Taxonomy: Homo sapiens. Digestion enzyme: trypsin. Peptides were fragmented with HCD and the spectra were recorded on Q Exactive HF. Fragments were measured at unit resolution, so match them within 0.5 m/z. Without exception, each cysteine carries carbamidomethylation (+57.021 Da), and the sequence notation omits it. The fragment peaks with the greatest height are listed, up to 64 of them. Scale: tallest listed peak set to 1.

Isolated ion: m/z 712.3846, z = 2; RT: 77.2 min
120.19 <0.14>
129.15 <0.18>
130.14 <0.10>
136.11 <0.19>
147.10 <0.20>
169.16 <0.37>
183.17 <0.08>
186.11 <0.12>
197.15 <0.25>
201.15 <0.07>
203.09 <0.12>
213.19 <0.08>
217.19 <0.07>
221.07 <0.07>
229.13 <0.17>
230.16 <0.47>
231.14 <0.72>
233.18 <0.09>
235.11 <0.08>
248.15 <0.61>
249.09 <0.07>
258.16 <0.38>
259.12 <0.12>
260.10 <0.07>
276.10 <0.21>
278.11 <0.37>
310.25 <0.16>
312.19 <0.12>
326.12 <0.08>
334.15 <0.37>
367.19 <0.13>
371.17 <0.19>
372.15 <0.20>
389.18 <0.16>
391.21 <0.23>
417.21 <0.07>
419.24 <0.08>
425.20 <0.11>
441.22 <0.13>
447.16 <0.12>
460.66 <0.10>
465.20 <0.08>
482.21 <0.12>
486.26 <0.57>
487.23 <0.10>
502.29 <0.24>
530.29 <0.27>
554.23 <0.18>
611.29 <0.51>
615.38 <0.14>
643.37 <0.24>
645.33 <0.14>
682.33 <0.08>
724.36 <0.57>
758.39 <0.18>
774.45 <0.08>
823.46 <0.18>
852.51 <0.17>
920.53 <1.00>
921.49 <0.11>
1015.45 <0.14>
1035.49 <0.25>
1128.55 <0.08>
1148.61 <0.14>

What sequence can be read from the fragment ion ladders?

With m/z 712.3846 and charge 2+, the precursor has a neutral mass of 1422.755 Da.

Start at 19.018 (water plus a proton) and follow the y series from the C-terminus:
y1 147.10: +128.08 = K/Q
y2 278.11: +131.01 = M
y3 391.21: +113.10 = L/I
y4 554.23: +163.02 = Y
y5 611.29: +57.06 = G
y6 724.36: +113.07 = L/I
y7 823.46: +99.10 = V
y8 920.53: +97.07 = P
y9 1035.49: +114.96 = D
y10 1148.61: +113.12 = L/I
The last y ion falls 275.15 short of MH+, which corresponds to a gap that fits C(+57.02) + D, or F + K/Q, or K/Q + M(+15.99) (order open)

b series, read from the N-terminus, starting from a proton (1.007):
b2 276.10: +275.09 = a gap that fits C(+57.02) + D, or F + K/Q, or K/Q + M(+15.99) (order open)
b3 389.18: +113.08 = L/I

What the steps support is [275.09]LDPVLGYLM(K/Q); they leave the rest open. Read L as L or I.

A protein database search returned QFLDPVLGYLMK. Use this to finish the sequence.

275.09 Da is QF, whose residues add up to 275.127.
The whole peptide comes to 1422.758 Da, against 1422.755 measured.

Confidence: 0.99
Interpreted peaks: y1 147.10; y2 278.11; y3 391.21; y4 554.23; y5 611.29; y6 724.36; y7 823.46; y8 920.53; y8^2+ 460.66; y9 1035.49; y10 1148.61; b2 276.10; b3 389.18; y1-18 129.15; b2-18 258.16; b3-18 371.17; b3-17 372.15; b4-18 486.26; b6-18 682.33; b8-18 852.51; b9-18 1015.45; b10-18 1128.55; a2 248.15; Imm-F 120.19; Imm-Y 136.11; y8 iso1 921.49